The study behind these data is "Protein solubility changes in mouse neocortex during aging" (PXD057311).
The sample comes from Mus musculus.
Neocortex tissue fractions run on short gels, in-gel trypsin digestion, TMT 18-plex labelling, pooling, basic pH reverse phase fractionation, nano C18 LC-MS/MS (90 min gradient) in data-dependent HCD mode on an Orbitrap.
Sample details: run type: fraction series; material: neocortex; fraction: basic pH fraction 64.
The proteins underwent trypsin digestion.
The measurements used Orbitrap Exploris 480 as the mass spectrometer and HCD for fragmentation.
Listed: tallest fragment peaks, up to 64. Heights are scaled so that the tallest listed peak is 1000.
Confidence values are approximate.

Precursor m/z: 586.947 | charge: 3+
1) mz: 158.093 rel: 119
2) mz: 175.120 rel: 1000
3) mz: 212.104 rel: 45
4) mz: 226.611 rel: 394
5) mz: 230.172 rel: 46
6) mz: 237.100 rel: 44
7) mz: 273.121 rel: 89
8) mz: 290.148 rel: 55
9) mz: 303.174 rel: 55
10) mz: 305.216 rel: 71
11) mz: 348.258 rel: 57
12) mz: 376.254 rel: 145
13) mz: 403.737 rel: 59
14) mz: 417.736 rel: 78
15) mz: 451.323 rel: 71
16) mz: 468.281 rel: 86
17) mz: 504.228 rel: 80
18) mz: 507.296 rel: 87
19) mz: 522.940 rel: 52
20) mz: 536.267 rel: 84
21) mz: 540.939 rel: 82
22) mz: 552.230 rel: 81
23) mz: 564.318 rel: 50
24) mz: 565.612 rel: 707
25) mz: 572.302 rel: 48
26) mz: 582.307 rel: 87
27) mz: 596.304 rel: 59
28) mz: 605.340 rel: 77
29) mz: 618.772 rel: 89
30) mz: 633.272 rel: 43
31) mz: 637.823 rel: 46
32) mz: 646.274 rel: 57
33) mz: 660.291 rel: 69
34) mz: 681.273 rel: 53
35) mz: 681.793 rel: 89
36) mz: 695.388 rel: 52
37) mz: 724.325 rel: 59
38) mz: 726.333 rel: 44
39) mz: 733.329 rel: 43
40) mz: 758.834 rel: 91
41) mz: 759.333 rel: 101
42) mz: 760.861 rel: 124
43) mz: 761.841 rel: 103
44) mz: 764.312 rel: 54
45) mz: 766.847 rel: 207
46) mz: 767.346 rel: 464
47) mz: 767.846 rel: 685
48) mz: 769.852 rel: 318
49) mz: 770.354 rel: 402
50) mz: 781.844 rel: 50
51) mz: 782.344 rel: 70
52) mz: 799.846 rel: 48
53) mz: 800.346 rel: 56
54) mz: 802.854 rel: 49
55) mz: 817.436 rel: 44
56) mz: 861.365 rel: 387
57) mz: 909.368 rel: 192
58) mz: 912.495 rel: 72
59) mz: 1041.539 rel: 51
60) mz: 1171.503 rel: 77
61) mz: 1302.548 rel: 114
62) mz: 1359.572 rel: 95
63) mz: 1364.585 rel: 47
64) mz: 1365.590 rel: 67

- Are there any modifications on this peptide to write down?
  Yes. On the peptide: a TMTpro tag on the N-terminus and oxidation on M7.

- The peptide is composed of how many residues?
  12 residues.

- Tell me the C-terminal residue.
  Arginine, symbol R.

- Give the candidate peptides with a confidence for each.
  1) (tmtpro)-AMGNRPM(ox)EMMDR [0.90]

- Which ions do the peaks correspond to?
    158.093 y1-NH3
  175.120 y1
  273.121 y2-NH3
  290.148 y2
  305.216 intact tag
  348.258 a1
  376.254 b1
  417.736 b5 2+
  507.296 b2
  552.230 y4
  564.318 b3
  565.612 precursor-CH4SO 3+
  681.273 y5
  726.333 b10-H2O 2+
  764.312 y6-CH4SO
  817.436 b5-NH3
  861.365 y7-CH4SO

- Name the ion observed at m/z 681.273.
  m/z 681.273 is assigned as y5, that is, the last 5 residues (EMMDR), charge 1+.

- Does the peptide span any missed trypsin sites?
  None were missed.